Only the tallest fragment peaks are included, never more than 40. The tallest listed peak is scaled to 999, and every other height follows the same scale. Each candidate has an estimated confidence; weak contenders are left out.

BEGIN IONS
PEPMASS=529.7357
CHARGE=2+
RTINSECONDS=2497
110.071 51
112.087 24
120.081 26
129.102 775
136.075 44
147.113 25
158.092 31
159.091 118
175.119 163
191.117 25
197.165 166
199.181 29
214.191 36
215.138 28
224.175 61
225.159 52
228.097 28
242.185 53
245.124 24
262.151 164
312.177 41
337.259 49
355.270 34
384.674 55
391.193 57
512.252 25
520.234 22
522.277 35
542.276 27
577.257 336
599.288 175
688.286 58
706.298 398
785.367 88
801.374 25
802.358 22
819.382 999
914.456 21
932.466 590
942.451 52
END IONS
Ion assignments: 175.119 y1 +R; 312.177 y2 +H; 599.288 y5 +GTE; 785.367 y6 +W; 158.092 y1-17; 384.674 y6-17(2+); 110.071 immonium H; 112.087 immonium R-17; 159.091 immonium W
Plausible peptides:
1. DGTWGTEHR, probability 90%
Explained intensity: 15%
Bond coverage: 4 of 8
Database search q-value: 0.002
Protein's organism: Mus musculus
Observed mass: 1057.457 Da
Order taken from the database: D1-T3, G5-E7

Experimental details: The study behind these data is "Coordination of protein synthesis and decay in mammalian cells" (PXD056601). organism=Mus musculus. Protease: trypsin. Peptides were fragmented with HCD and the spectra were recorded on Orbitrap Exploris 480.